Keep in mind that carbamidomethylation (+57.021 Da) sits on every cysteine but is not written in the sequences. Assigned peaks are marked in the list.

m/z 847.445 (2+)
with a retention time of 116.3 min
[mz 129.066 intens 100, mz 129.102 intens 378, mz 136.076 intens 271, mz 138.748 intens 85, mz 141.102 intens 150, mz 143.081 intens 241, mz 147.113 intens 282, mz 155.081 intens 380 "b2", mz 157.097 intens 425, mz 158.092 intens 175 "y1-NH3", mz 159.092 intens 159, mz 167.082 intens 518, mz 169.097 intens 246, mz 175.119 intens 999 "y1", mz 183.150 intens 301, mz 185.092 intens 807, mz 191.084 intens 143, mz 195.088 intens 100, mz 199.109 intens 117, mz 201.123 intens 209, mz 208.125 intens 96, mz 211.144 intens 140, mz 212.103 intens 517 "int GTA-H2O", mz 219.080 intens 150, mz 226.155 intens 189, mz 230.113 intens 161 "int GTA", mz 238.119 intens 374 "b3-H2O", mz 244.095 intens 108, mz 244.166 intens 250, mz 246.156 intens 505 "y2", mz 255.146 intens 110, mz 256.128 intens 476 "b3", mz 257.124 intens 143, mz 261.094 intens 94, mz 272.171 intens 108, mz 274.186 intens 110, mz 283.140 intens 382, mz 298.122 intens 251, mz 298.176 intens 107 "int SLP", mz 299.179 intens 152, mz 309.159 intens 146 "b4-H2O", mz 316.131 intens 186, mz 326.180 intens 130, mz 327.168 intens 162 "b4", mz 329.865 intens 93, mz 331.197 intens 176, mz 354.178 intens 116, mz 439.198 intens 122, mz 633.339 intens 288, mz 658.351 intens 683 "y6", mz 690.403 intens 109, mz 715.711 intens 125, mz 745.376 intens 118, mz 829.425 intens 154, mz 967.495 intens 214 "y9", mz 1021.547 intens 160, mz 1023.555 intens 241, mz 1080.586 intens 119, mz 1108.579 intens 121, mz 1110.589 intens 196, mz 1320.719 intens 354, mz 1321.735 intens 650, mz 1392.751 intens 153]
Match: PGTASLSLPPDPSLDAR (0.99)
Formula: C73H120N20O26; Intensity explained: 32%; Backbone bonds with an ion: 7 of 16; Protein: Uncharacterized protein (CHLRE_06g305251v5, A0A2K3DR91); Residues: 27-43; Observed mass: 1692.875 Da; Residues the ladder does not order: P1-G2, S5-L8, P9-D11, P12-D15

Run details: Species of origin: Chlamydomonas reinhardtii. The sample: strain: M32; genotype: wild type; material: isolated cilia. Digestion: trypsin. Fragment spectra were generated by HCD and measured on Q Exactive HF.